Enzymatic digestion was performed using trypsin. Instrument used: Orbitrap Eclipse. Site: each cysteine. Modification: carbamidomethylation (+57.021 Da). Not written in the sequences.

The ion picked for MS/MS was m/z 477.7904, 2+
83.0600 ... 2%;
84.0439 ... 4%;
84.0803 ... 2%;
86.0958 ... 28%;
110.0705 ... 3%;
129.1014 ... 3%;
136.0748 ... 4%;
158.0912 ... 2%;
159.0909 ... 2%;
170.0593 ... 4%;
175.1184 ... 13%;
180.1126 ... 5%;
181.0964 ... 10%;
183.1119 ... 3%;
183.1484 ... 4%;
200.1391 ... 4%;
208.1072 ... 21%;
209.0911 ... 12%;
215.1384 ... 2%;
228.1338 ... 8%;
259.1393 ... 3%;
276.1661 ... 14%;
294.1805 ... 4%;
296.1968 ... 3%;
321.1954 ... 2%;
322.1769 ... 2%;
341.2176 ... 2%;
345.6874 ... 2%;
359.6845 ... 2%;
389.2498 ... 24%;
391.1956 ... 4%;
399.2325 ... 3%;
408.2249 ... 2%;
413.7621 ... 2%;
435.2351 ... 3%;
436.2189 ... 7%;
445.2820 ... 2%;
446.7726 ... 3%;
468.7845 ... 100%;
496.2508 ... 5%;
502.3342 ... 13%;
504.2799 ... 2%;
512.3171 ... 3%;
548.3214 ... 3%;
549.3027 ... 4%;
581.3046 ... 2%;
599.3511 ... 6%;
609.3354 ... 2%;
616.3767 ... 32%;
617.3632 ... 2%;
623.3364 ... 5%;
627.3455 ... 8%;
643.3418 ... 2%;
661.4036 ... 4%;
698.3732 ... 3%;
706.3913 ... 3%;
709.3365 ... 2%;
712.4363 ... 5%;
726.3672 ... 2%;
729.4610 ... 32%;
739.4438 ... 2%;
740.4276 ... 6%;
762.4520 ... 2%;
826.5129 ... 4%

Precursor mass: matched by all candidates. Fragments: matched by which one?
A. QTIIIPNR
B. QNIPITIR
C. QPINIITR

C. Counting the matched b and y ions gives 3 for A, 5 for B and 8 for C.

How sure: confident
Labelled peaks: 84.0439: Imm-Q-NH3 | 86.0958: Imm-L/I | 158.0912: y1-NH3 | 175.1184: y1 | 200.1391: int. IN-CO | 208.1072: b2-H2O | 209.0911: b2-NH3 | 215.1384: int. IT | 228.1338: int. IN | 259.1393: y2-NH3 | 276.1661: y2 | 321.1954: b3-H2O | 322.1769: b3-NH3 | 341.2176: int. INI | 389.2498: y3 | 413.7621: y7^2+ | 435.2351: b4-H2O | 436.2189: b4-NH3 | 468.7845: parent-H2O^2+ | 502.3342: y4 | 548.3214: b5-H2O | 549.3027: b5-NH3 | 599.3511: y5-NH3 | 616.3767: y5 | 661.4036: b6-H2O | 712.4363: y6-NH3 | 729.4610: y6 | 762.4520: b7-H2O | 826.5129: y7